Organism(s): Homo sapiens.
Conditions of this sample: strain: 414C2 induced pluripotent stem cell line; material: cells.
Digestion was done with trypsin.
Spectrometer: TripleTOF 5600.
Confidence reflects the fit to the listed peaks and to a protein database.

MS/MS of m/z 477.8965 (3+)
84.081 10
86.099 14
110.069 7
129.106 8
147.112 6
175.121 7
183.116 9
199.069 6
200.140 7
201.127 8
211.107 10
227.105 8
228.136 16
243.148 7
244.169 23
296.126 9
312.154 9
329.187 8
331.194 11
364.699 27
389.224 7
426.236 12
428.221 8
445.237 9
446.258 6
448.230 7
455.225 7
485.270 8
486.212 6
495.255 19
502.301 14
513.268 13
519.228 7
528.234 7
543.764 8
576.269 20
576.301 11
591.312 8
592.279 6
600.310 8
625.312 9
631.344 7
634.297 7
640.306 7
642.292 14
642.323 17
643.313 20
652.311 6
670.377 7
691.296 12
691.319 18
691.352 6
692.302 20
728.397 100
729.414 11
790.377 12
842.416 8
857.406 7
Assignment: KAEPSEVDMNSPK [99%]
Mods: none
Molecular formula: C59H98N16O23S
Theoretical neutral mass: 1430.6711 Da
Error: -2.4 ppm
Share of listed intensity explained: 29%
Backbone bonds with an ion: 10 of 12
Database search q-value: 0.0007
Protein: Nucleolar RNA helicase 2 (DDX21, Q9NR30)
Taxon: Homo sapiens
Measured neutral mass: 1430.668 Da
Peak identities: 84.081 [Imm-K-NH3], 147.112 [y1], 183.116 [b2-NH3], 200.140 [b2], 244.169 [y2], 312.154 [b3-NH3], 329.187 [b3], 331.194 [y3], 426.236 [b4], 428.221 [y4-NH3], 445.237 [y4], 485.270 [a5], 495.255 [b5-H2O], 513.268 [b5], 528.234 [int PSEVD], 634.297 [b12-H2O²⁺], 691.319 [y6], 790.377 [y7]